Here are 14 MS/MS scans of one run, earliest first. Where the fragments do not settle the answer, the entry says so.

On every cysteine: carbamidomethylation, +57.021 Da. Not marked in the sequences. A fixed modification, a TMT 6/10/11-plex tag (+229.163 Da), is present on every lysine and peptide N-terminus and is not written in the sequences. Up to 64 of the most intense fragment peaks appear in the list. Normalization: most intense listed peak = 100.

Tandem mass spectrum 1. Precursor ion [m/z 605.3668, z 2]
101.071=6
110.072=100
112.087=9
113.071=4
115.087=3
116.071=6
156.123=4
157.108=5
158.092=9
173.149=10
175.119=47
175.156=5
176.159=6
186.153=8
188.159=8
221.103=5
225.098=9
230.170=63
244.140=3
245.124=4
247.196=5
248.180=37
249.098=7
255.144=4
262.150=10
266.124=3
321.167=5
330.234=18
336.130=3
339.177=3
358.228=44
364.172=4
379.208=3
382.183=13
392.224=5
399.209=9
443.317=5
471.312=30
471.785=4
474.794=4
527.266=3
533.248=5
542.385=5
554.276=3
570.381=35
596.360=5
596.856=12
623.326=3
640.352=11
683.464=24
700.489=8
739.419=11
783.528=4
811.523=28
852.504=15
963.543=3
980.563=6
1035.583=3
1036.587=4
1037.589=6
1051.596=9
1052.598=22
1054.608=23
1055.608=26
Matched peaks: 101.071 [Q immonium] | 110.072 [H immonium] | 112.087 [R-NH3 immonium] | 157.108 [y1-H2O+] | 158.092 [y1-NH3+] | 175.119 [y1+] | 225.098 [internal HS] | 230.170 [cleaved tag] | 244.140 [y2-H2O+] | 245.124 [y2-NH3+] | 262.150 [y2+] | 266.124 [internal QH] | 330.234 [a1+] | 358.228 [b1+] | 379.208 [internal LQH] | 382.183 [y3-NH3+] | 399.209 [y3+] | 443.317 [a2+] | 471.312 [b2+] | 474.794 [b6++] | 527.266 [y4+] | 542.385 [a3+] | 570.381 [b3+] | 596.360 [parent-H2O++] | 596.856 [parent-NH3++] | 623.326 [y5-NH3+] | 640.352 [y5+] | 683.464 [b4+] | 739.419 [y6+] | 783.528 [a5+] | 811.523 [b5+] | 852.504 [y7+]
Rank 1: QLVLQHSR
Confidence: almost certain

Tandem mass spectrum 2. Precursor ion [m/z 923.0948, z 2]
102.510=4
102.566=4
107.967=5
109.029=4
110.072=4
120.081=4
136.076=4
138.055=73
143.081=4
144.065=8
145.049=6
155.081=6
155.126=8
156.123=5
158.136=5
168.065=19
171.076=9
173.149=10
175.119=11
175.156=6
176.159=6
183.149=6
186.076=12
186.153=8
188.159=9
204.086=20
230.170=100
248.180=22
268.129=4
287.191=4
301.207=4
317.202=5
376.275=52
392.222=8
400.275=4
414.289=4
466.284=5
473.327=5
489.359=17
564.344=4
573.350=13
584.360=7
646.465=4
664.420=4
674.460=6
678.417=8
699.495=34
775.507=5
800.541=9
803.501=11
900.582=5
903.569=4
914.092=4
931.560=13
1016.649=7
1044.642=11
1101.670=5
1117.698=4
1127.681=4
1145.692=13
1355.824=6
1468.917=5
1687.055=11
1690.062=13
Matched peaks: 230.170 [cleaved tag] | 317.202 [b1+] | 376.275 [y1+] | 489.359 [y2+] | 564.344 [b6-H2O++] | 573.350 [b6++] | 646.465 [a2+] | 674.460 [b2+] | 678.417 [b8++] | 699.495 [y4+] | 775.507 [a3+] | 800.541 [y5+] | 803.501 [b3+] | 903.569 [a4+] | 931.560 [b4+] | 1016.649 [a5+] | 1044.642 [b5+] | 1117.698 [a6+] | 1127.681 [b6-H2O+] | 1145.692 [b6+] | 1355.824 [b8+] | 1468.917 [b9+]
Rank 1: SKEQLTPLIK with an M+1 precursor
Confidence: almost certain

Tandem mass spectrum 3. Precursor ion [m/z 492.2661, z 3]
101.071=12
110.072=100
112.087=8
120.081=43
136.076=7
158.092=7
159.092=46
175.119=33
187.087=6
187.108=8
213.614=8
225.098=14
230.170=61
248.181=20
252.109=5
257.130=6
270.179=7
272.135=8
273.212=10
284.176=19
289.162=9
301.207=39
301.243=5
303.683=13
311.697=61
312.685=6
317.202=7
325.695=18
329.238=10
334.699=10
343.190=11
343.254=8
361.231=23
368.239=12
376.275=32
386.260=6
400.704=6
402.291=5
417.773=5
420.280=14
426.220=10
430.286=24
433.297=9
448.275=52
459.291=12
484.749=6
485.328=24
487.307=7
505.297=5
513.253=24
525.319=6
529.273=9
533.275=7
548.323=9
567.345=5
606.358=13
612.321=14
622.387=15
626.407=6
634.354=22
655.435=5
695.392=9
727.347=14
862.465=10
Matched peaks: 110.072 [H immonium] | 112.087 [R-NH3 immonium] | 120.081 [F immonium] | 158.092 [y1-NH3+] | 159.092 [W immonium] | 175.119 [y1+] | 187.108 [internal VS] | 213.614 [y3++] | 225.098 [internal SH] | 230.170 [cleaved tag] | 252.109 [internal HN] | 257.130 [y4++] | 272.135 [y2-NH3+] | 273.212 [a1+] | 289.162 [y2+] | 301.207 [b1+] | 420.280 [a2+] | 426.220 [y3+] | 448.275 [b2+] | 513.253 [y4+] | 606.358 [a3+] | 612.321 [y5+] | 634.354 [b3+] | 727.347 [y6+] | 862.465 [b5+]
Rank 1: AFWLDVSHNR with an M+1 precursor
Confidence: almost certain

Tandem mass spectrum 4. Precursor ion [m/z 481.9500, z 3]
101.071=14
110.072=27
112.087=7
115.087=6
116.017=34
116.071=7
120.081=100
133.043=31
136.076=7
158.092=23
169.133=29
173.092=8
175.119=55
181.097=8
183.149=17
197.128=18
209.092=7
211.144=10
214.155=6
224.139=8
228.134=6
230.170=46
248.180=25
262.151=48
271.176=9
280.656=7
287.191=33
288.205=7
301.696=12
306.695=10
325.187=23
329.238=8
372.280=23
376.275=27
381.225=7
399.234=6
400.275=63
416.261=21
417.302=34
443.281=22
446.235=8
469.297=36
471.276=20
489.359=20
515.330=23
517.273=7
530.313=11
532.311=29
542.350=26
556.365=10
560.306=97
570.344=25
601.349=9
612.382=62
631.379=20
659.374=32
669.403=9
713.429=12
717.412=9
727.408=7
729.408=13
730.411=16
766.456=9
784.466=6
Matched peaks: 101.071 [Q immonium] | 112.087 [R-NH3 immonium] | 133.043 [C(cam) immonium] | 158.092 [y1-NH3+] | 175.119 [y1+] | 230.170 [cleaved tag] | 271.176 [y2-NH3+] | 287.191 [b1+] | 288.205 [y2+] | 306.695 [y5++] | 325.187 [internal PVQ] | 372.280 [a2+] | 399.234 [y3-NH3+] | 400.275 [b2+] | 416.261 [y3+] | 515.330 [y4+] | 532.311 [a3+] | 560.306 [b3+] | 612.382 [y5+] | 631.379 [a4+] | 659.374 [b4+] | 713.429 [y6+] | 730.411 [b5+] | 766.456 [y7-H2O+] | 784.466 [y7+]
Rank 1: GLCVATPVQLR with an M+1 precursor
Confidence: almost certain

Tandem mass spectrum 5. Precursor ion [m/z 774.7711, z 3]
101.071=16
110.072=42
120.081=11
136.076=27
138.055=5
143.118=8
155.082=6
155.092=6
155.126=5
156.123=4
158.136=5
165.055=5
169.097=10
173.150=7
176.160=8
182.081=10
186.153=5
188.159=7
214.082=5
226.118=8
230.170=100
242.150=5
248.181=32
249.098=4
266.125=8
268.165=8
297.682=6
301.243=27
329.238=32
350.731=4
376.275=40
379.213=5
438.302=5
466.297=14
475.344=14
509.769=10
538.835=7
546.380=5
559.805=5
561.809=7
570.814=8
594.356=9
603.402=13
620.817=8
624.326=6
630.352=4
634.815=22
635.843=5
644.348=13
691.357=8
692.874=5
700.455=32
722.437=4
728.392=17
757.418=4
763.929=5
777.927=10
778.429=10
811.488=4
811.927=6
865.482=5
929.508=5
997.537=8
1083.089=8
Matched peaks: 101.071 [Q immonium] | 110.072 [H immonium] | 120.081 [F immonium] | 136.076 [Y immonium] | 155.082 [internal PG] | 226.118 [internal QP] | 230.170 [cleaved tag] | 242.150 [internal IQ] | 266.125 [internal HQ] | 297.682 [b3++] | 301.243 [a1+] | 329.238 [b1+] | 350.731 [y5++] | 376.275 [y1+] | 379.213 [b4++] | 438.302 [a2+] | 466.297 [b2+] | 475.344 [y2+] | 509.769 [b6++] | 546.380 [y3+] | 594.356 [b3+] | 603.402 [y4+] | 634.815 [b8++] | 691.357 [b9++] | 700.455 [y5+] | 757.418 [b4+] | 811.488 [y6-NH3+] | 811.927 [b11++] | 997.537 [y15++]
Rank 1: VHQYFNVELIQPGAVK, carrying a sodium ion in place of a proton (+21.982 Da) at an undetermined site
Confidence: highly likely

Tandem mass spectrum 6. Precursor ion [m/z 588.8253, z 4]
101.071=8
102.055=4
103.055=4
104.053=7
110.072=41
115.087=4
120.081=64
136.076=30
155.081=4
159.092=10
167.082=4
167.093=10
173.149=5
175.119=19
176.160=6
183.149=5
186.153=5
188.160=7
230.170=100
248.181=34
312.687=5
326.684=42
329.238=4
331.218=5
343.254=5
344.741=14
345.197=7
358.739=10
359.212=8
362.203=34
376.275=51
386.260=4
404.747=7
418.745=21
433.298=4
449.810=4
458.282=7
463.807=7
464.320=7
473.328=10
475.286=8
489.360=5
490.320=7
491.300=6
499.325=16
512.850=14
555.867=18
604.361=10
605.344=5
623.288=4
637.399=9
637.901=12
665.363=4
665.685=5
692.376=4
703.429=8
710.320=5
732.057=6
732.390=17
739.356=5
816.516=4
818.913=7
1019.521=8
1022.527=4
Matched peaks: nothing assigned
Rank 1: unidentified

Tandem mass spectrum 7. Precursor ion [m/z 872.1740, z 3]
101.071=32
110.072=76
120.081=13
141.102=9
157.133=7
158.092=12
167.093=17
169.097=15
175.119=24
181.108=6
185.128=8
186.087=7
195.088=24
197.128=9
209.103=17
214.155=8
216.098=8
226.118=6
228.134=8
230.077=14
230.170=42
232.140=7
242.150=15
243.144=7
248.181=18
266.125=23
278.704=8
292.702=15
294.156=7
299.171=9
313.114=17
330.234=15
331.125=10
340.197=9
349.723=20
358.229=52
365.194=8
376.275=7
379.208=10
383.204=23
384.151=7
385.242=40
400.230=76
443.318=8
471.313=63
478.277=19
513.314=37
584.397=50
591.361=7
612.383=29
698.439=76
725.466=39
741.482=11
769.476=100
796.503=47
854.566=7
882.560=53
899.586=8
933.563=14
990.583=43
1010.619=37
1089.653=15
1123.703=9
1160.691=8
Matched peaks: 101.071 [Q immonium] | 110.072 [H immonium] | 141.102 [internal PA-CO] | 157.133 [internal AL-CO] | 158.092 [y1-NH3+] | 167.093 [internal GH-CO] | 169.097 [internal PA] | 175.119 [y1+] | 181.108 [internal HA-CO] | 185.128 [internal AL] | 186.087 [internal NA] | 195.088 [internal GH] | 209.103 [internal HA] | 214.155 [internal LQ-CO] | 216.098 [internal NT] | 226.118 [internal PAG] | 228.134 [internal IN] | 230.077 [internal N(deam)N] | 230.170 [cleaved tag] | 232.140 [y2+] | 242.150 [internal LQ] | 266.125 [internal GHA] | 294.156 [internal VGH] | 299.171 [internal INA] | 313.114 [internal N(deam)NT-H2O] | 330.234 [a1+] | 331.125 [internal N(deam)NT] | 358.229 [b1+] | 365.194 [internal AVGH] | 379.208 [internal GHAL] | 383.204 [y4-NH3+] | 400.230 [y4+] | 443.318 [a2+] | 471.313 [b2+] | 513.314 [y5+] | 584.397 [b3+] | 612.383 [y6+] | 698.439 [b4+] | 725.466 [y7+] | 741.482 [a5+] | 769.476 [b5+] | 796.503 [y8+] | 854.566 [a6+] | 882.560 [b6+] | 933.563 [y9+] | 990.583 [y10+] | 1010.619 [b7+] | 1089.653 [y11+] | 1123.703 [b8+] | 1160.691 [y12+]
Rank 1: QLINALQIN(deam)NTAVGHALVLPAGR with an M+1 precursor
Confidence: about even
Other contenders: QLINALQINN(deam)TAVGHALVLPAGR with an M+1 precursor - about even

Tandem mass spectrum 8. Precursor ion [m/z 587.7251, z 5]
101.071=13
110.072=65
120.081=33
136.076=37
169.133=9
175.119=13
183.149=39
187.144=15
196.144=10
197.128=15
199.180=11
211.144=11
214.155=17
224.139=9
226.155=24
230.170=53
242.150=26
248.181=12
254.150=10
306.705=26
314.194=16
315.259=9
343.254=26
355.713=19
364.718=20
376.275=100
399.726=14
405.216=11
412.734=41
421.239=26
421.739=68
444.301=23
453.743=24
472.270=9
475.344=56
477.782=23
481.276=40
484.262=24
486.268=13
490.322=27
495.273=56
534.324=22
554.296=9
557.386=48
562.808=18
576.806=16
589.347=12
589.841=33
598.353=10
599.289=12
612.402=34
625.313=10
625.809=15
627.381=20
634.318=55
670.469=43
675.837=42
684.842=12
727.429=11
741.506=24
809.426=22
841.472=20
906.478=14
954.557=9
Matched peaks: 101.071 [Q immonium] | 110.072 [H immonium] | 120.081 [F immonium] | 136.076 [Y immonium] | 214.155 [internal IQ-CO] | 230.170 [cleaved tag] | 242.150 [internal IQ] | 306.705 [y3++] | 314.194 [b3++] | 315.259 [a1+] | 343.254 [b1+] | 355.713 [b4-H2O++] | 364.718 [b4++] | 376.275 [y1+] | 412.734 [b5-H2O++] | 421.239 [y5++] | 421.739 [b5++] | 475.344 [y2+] | 477.782 [y6++] | 486.268 [b6-H2O++] | 490.322 [b2+] | 495.273 [b6++] | 534.324 [y7++] | 576.806 [b7++] | 589.347 [y8-H2O++] | 589.841 [y8-NH3++] | 598.353 [y8++] | 612.402 [y3+] | 625.313 [b8-H2O++] | 625.809 [b8-NH3++] | 627.381 [b3+] | 634.318 [b8++] | 675.837 [b9-H2O++] | 684.842 [b9++] | 727.429 [y4+] | 841.472 [y5+] | 954.557 [y6+]
Rank 1: LFHTNFYDTVGTIQLINDHVK with an M+1 precursor
Confidence: almost certain

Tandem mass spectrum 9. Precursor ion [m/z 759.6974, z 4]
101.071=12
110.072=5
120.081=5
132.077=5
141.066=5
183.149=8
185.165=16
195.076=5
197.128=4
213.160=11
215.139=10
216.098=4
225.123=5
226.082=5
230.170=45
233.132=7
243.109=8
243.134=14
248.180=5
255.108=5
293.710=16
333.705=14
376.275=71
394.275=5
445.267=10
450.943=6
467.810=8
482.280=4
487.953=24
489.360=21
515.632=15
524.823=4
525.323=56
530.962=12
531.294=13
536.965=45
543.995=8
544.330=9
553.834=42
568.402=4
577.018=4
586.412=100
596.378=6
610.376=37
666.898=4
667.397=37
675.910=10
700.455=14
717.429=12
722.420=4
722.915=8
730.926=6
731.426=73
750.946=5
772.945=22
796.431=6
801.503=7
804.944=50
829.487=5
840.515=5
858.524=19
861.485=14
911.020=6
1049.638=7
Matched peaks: 101.071 [Q immonium] | 120.081 [F immonium] | 185.165 [internal IV-CO] | 213.160 [internal IV] | 215.139 [internal IE-CO] | 216.098 [internal TN] | 225.123 [internal IE-H2O] | 230.170 [cleaved tag] | 243.109 [internal NQ] | 243.134 [internal IE] | 293.710 [y3++] | 376.275 [y1+] | 394.275 [b3++] | 467.810 [b4++] | 489.360 [y2+] | 525.323 [b5++] | 553.834 [b6++] | 568.402 [y3-H2O+] | 586.412 [y3+] | 610.376 [b7++] | 667.397 [b8++] | 700.455 [y4+] | 722.420 [b9-H2O++] | 722.915 [b9-NH3++] | 731.426 [b9++] | 796.431 [b10-NH3++] | 801.503 [y5+] | 804.944 [b10++] | 840.515 [y6-H2O+] | 858.524 [y6+] | 861.485 [b11++] | 911.020 [b12++] | 1049.638 [b5+]
Rank 1: KVTFN(deam)GLNQM(ox)IVIELGTNPLK with an M+2 precursor
Confidence: highly likely

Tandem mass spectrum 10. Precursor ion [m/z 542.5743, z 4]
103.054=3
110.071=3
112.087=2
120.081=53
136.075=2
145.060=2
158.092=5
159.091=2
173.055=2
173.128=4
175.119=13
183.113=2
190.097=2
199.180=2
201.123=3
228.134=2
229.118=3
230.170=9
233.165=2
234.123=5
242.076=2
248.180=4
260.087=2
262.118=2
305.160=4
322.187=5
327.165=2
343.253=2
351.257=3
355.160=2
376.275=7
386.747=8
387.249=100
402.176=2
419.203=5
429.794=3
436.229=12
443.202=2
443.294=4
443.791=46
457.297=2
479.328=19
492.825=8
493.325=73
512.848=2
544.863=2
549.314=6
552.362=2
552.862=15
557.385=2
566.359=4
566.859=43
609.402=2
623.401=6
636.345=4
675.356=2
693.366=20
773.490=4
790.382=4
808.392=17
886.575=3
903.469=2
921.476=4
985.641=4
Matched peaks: 112.087 [R-NH3 immonium] | 120.081 [F immonium] | 145.060 [internal GS] | 158.092 [y1-NH3+] | 173.055 [internal DG] | 173.128 [internal SI-CO] | 175.119 [y1+] | 183.113 [internal SI-H2O] | 201.123 [internal SI] | 228.134 [internal IN] | 229.118 [internal DI] | 230.170 [cleaved tag] | 234.123 [internal NF-CO] | 242.076 [internal DGS-H2O] | 260.087 [internal DGS] | 262.118 [internal NF] | 305.160 [y2-NH3+] | 322.187 [y2+] | 387.249 [b3++] | 419.203 [y3-NH3+] | 436.229 [y3+] | 443.791 [b4++] | 493.325 [b5++] | 549.314 [y4+] | 566.859 [b6++] | 623.401 [b7++] | 636.345 [y5+] | 675.356 [y6-H2O+] | 693.366 [y6+] | 773.490 [b3+] | 790.382 [y7-H2O+] | 808.392 [y7+] | 886.575 [b4+] | 903.469 [y8-H2O+] | 921.476 [y8+] | 985.641 [b5+]
Rank 1: KADIVFLLDGSINFR with an M+1 precursor
Confidence: almost certain

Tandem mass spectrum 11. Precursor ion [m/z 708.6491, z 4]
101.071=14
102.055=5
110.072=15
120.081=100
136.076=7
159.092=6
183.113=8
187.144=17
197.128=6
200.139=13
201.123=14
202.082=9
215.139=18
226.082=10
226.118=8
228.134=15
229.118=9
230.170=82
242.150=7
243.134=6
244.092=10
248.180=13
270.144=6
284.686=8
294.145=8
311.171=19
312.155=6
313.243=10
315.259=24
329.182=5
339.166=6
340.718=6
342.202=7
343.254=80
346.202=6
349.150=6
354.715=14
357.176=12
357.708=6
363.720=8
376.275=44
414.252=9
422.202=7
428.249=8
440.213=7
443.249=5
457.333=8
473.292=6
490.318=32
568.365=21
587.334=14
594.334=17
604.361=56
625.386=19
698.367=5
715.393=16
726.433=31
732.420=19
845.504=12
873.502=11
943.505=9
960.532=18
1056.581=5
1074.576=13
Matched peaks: 101.071 [Q immonium] | 102.055 [E immonium] | 120.081 [F immonium] | 187.144 [internal LT-CO] | 197.128 [internal LT-H2O] | 200.139 [internal NL-CO] | 201.123 [internal LD-CO] | 202.082 [internal SN] | 215.139 [internal LT] | 226.082 [internal EN-H2O] | 226.118 [internal PQ] | 228.134 [internal NL] | 229.118 [internal LD] | 230.170 [cleaved tag] | 242.150 [internal LQ] | 243.134 [internal LE] | 244.092 [internal EN] | 311.171 [internal NLT-H2O] | 315.259 [a1+] | 329.182 [internal NLT] | 339.166 [internal NLE-H2O] | 342.202 [internal LLD] | 343.254 [b1+] | 349.150 [internal FSN] | 357.176 [internal NLE] | 376.275 [y1+] | 443.249 [internal TLLD] | 473.292 [y2-NH3+] | 490.318 [y2+] | 568.365 [b3+] | 587.334 [y3-NH3+] | 604.361 [y3+] | 625.386 [b4+] | 715.393 [y4-NH3+] | 726.433 [b5+] | 732.420 [y4+] | 845.504 [y5+] | 873.502 [b6+] | 943.505 [b7-NH3+] | 960.532 [b7+] | 1074.576 [b8+]
Rank 1: IPQGTFSNLENLTLLDLQNNK with an M+1 precursor
Confidence: almost certain

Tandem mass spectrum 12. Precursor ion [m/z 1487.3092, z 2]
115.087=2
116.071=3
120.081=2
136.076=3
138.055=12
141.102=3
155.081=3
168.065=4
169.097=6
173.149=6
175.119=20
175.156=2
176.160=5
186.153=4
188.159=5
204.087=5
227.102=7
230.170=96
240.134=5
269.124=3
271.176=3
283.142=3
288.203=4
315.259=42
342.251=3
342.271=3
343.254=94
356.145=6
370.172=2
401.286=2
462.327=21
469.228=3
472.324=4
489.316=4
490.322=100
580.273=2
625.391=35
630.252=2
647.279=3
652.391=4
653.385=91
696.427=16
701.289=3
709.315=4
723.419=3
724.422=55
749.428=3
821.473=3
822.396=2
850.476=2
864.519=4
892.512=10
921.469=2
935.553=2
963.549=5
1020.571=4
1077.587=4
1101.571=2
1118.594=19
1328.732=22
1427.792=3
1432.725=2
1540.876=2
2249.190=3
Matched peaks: 120.081 [F immonium] | 136.076 [Y immonium] | 141.102 [internal AP-CO] | 155.081 [internal GP] | 169.097 [internal AP] | 175.119 [y1+] | 227.102 [internal PE] | 230.170 [cleaved tag] | 240.134 [internal APA] | 269.124 [internal PGN] | 271.176 [y2-NH3+] | 283.142 [internal AGGP] | 288.203 [y2+] | 315.259 [a1+] | 343.254 [b1+] | 356.145 [internal PEE] | 370.172 [internal PGNT] | 401.286 [y3+] | 462.327 [a2+] | 469.228 [internal PEEL] | 472.324 [y4+] | 490.322 [b2+] | 625.391 [a3+] | 647.279 [internal PGNTNY] | 653.385 [b3+] | 696.427 [a4+] | 724.422 [b4+] | 749.428 [y6+] | 821.473 [b5+] | 850.476 [y7+] | 864.519 [a6+] | 892.512 [b6+] | 935.553 [a7+] | 963.549 [b7+] | 1020.571 [b8+] | 1077.587 [b9+] | 1101.571 [y10-NH3+] | 1118.594 [y10+] | 1328.732 [y12+] | 1427.792 [y13+] | 1432.725 [b12+] | 1540.876 [y14+] | 2249.190 [y22+]
Rank 1: LFYAPAAGGPEELVPIPGNTNYAILR with an M+1 precursor
Confidence: almost certain

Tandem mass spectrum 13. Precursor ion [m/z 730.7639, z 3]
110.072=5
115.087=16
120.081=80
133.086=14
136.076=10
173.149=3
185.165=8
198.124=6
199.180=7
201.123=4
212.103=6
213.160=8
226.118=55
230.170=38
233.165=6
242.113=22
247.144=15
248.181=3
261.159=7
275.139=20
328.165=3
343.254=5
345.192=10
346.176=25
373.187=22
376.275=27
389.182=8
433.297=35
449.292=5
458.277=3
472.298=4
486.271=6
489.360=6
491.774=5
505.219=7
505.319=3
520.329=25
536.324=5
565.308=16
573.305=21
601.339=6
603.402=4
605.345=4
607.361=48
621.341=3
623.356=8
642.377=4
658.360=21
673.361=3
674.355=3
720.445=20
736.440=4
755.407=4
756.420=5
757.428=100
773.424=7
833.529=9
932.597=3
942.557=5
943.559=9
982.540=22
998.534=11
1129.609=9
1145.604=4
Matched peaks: 120.081 [F immonium] | 185.165 [internal LV-CO] | 201.123 [internal IS] | 213.160 [internal LV] | 230.170 [cleaved tag] | 233.165 [internal FL-CO] | 242.113 [internal P(ox)Q] | 261.159 [internal FL] | 343.254 [b1+] | 376.275 [y1+] | 389.182 [internal P(ox)QF] | 433.297 [y2+] | 472.298 [b2+] | 520.329 [y3+] | 601.339 [b3+] | 607.361 [y4+] | 658.360 [b4+] | 720.445 [y5+] | 757.428 [b5+] | 833.529 [y6+] | 932.597 [y7+] | 998.534 [b7+] | 1145.604 [b8+]
Rank 1: IEEGVP(ox)QFLVLISSGK
Confidence: about even

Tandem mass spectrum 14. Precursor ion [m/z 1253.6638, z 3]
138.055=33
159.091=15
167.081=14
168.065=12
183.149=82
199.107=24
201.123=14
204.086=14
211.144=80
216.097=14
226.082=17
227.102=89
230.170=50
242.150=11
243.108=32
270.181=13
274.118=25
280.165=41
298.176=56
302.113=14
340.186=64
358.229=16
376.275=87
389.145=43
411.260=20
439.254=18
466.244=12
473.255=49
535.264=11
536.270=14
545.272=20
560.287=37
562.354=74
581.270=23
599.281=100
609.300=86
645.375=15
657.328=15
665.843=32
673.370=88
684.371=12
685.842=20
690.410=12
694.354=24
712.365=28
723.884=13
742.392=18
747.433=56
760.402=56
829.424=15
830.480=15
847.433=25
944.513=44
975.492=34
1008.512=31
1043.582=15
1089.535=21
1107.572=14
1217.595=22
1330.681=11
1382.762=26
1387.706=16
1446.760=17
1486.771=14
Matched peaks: 159.091 [W immonium] | 230.170 [cleaved tag] | 270.181 [internal LGV] | 280.165 [internal PLS-H2O] | 298.176 [internal PLS] | 340.186 [internal IPE] | 358.229 [b1+] | 376.275 [y1+] | 389.145 [internal SWD] | 411.260 [internal LPLS] | 439.254 [internal PELV] | 473.255 [b2+] | 560.287 [b3+] | 562.354 [y2+] | 599.281 [internal PLSWD] | 645.375 [a4+] | 673.370 [b4+] | 690.410 [y3+] | 712.365 [internal PLSWDI] | 723.884 [y10++] | 742.392 [b5-H2O+] | 747.433 [y4+] | 760.402 [b5+] | 829.424 [b6-H2O+] | 847.433 [b6+] | 944.513 [y6-CH4SO+] | 975.492 [b7+] | 1008.512 [y6+] | 1043.582 [y7-CH4SO+] | 1089.535 [b8+] | 1107.572 [y7+] | 1217.595 [b9+] | 1330.681 [b10+] | 1382.762 [y10-CH4SO+] | 1387.706 [b11+] | 1446.760 [y10+] | 1486.771 [b12+]
Rank 1: QDSLSSQNQLGVLPLSWDIPELVNM(ox)GQWK with an M+2 precursor
Confidence: almost certain

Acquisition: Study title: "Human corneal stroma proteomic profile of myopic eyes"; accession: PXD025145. Species sampled: Homo sapiens. The sample: run type: fraction series; material: corneal stroma tissue (surgical lenticule); clinical group: myopia; tmt channels: low myopia (3 pools) and high myopia (3 pools); fraction: fraction 14. The peptides result from digestion with trypsin. Setup: Q Exactive, HCD.